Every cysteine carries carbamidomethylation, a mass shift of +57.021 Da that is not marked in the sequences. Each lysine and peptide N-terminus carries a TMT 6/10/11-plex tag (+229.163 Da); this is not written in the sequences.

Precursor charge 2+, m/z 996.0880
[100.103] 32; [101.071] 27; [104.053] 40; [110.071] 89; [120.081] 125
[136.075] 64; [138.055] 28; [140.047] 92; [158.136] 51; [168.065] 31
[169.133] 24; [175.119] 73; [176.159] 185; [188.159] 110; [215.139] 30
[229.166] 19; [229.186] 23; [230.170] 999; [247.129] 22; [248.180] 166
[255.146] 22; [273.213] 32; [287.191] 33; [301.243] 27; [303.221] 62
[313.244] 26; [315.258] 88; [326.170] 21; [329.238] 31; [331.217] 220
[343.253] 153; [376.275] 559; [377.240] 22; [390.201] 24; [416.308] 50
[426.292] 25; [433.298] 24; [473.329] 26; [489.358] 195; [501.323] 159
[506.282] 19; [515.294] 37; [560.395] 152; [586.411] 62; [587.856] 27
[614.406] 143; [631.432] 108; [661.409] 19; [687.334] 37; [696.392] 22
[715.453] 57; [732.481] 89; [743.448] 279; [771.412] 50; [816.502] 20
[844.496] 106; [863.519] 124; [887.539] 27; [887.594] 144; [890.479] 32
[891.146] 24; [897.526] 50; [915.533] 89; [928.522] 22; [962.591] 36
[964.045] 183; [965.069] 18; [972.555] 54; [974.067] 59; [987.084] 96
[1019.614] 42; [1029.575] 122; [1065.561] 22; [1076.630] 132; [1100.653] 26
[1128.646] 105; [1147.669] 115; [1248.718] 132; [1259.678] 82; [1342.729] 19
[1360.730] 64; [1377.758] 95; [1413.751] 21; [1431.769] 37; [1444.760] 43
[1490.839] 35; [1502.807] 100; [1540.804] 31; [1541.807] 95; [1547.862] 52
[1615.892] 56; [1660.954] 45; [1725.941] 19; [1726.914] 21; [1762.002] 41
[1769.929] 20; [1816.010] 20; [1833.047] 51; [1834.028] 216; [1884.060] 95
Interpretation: TLGLETAGGVMTAAIK (very strong, 99%)
Mods: only the fixed ones | Theoretical neutral mass: 1990.1538 Da | Precursor mass error: +3.8 ppm | Backbone bonds with an ion: 15 of 15 | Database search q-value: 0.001 | Protein match: Heat shock protein 70 (NEMVEDRAFT_v1g195315, A7T144) | Residues: 401-416 | Species: Nematostella vectensis | Peptide ends: one end was not made by the enzyme | Stretches of unproven order: none
Interpreted peaks: imm M 104.053; whole tag 230.170; a1 303.221; b1 331.217; y1 376.275; a2 416.308; b2-H2O 426.292; a3 473.329; y2 489.358; b3 501.323; y3 560.395; a4 586.411; b4 614.406; y4 631.432; y5-NH3 715.453; y5 732.481; b5 743.448; a6 816.502; b6 844.496; y6 863.519; a7 887.539; b7-H2O 897.526; b7 915.533; y7 962.591; b8 972.555; precursor-H2O 2+ 987.084; y8 1019.614; b9 1029.575; y9 1076.630; a10 1100.653; b10 1128.646; y10 1147.669; y11 1248.718; b11 1259.678; b12-H2O 1342.729; b12 1360.730; y12 1377.758; b13-H2O 1413.751; b13 1431.769; y13 1490.839; b14 1502.807; y14 1547.862; b15 1615.892; y15 1660.954

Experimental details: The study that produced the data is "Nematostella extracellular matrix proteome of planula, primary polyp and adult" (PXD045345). organism=Nematostella vectensis. Recorded for this sample: material: decellularized mesoglea (extracellular matrix). Peptides were produced with trypsin as the protease. MS/MS acquired on Q Exactive.